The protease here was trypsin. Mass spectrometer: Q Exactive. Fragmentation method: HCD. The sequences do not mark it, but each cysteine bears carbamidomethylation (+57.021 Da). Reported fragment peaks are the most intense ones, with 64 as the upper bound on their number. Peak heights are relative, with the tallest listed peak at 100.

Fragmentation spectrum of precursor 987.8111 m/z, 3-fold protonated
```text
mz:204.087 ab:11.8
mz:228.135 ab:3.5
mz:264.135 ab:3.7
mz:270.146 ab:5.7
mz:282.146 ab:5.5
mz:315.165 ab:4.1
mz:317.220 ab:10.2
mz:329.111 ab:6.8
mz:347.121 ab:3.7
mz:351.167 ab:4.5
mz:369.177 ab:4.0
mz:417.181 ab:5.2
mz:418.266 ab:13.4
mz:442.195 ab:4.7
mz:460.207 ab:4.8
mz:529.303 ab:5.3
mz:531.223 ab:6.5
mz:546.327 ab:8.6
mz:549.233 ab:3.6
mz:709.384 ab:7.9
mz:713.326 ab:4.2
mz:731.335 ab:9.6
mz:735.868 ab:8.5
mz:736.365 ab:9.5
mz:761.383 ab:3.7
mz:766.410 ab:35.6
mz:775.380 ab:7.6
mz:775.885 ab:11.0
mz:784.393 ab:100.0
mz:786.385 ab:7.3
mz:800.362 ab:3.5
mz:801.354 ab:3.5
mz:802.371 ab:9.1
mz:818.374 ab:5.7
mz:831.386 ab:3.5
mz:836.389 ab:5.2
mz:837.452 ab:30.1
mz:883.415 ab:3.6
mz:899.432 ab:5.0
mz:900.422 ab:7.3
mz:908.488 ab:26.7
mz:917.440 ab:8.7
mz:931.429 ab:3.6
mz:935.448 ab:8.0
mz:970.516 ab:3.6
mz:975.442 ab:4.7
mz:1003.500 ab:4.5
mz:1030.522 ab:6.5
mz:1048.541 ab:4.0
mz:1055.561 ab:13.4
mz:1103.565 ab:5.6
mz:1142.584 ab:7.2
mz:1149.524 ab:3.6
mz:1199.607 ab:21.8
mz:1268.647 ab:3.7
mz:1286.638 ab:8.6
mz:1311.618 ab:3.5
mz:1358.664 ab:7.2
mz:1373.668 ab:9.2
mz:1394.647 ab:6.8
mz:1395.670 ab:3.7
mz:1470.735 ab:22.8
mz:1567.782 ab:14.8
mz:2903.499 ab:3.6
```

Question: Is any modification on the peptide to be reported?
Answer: Yes. Present: oxidation on M7.

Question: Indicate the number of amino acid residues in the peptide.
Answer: Peptide length = 30 residues.

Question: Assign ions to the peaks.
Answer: y3 +GLK = 317.22 | y4 +T = 418.27 | y5 +Q = 546.33 | y6 +Y = 709.38 | y7 +G = 766.41 | y8 +A = 837.45 | y9 +A = 908.49 | y10 +F = 1055.56 | y11 +S = 1142.58 | y12 +G = 1199.61 | y13 +S = 1286.64 | y14 +S = 1373.67 | y15 +P = 1470.74 | y15^2 = 735.87 | y16 +P = 1567.78 | y16^2 = 784.39 | b8 = 836.39 | b9 +V = 935.45 | b10 +L = 1048.54 | b14 = 1394.65 | y5-NH3 = 529.30 | y13-H2O = 1268.65 | y16-H2O^2 = 775.38 | y16-NH3^2 = 775.89 | b3-H2O = 270.15 | b8-H2O = 818.37 | b9-H2O = 917.44 | b10-H2O = 1030.52 | PPS-H2O internal = 264.14 | PPS internal = 282.15 | TVN internal = 315.17 | GSSD internal = 347.12 | PPSS internal = 369.18 | y15^2 isotope = 736.37

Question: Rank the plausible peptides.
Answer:
1) VSTVNSM[+15.9949]TVLGSSDPPSSGSFAAGYQTGLK [firm]

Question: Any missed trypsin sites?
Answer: No missed sites.